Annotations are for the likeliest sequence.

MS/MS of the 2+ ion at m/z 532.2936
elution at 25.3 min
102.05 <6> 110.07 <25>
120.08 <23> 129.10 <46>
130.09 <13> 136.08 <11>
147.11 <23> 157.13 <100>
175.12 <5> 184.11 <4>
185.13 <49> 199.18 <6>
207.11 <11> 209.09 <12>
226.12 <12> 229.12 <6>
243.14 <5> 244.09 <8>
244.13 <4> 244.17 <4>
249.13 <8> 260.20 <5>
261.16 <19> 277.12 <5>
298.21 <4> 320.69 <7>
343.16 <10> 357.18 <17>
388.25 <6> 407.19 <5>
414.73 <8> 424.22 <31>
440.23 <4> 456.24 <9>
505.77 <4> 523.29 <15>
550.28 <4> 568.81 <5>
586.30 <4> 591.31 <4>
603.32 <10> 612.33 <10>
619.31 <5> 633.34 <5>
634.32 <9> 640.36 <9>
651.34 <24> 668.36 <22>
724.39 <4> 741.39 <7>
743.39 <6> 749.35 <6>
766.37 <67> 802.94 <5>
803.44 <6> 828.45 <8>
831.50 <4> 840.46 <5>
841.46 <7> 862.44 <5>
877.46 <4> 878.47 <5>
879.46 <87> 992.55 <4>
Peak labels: 147.11 = y1, 261.16 = y2, 424.22 = y3, 523.29 = y4, 651.34 = y5, 766.37 = y6, 879.46 = y7, 440.23 = y7²⁺, 992.55 = y8, 185.13 = b2, 298.21 = b3, 640.36 = b6, 129.10 = y1-H2O, 130.09 = y1-NH3, 243.14 = y2-H2O, 244.13 = y2-NH3, 407.19 = y3-NH3, 634.32 = y5-NH3, 749.35 = y6-NH3, 157.13 = a2, 229.12 = internal LD, 244.09 = internal DQ, 343.16 = internal DQV, 357.18 = internal LDQ, 456.24 = internal LDQV, 136.08 = Y immonium
Sequence: ALLDQVYNK, confident
PTMs: none; Elemental formula: C48H78N12O15; Theoretical neutral mass: 1062.5710 Da; Explained intensity: 67%; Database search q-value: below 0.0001; Order not fixed by the main ion series: none

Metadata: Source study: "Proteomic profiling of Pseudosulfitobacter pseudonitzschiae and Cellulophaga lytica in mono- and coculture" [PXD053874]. Species listed for the study: Cellulophaga lytica and Pseudosulfitobacter pseudonitzschiae. Recorded for this sample: material: cells from agar colonies; medium: RMAR agar (1.2% agar). Proteolysis was carried out with trypsin. Fragmentation by HCD; spectra measured on Orbitrap Exploris 480.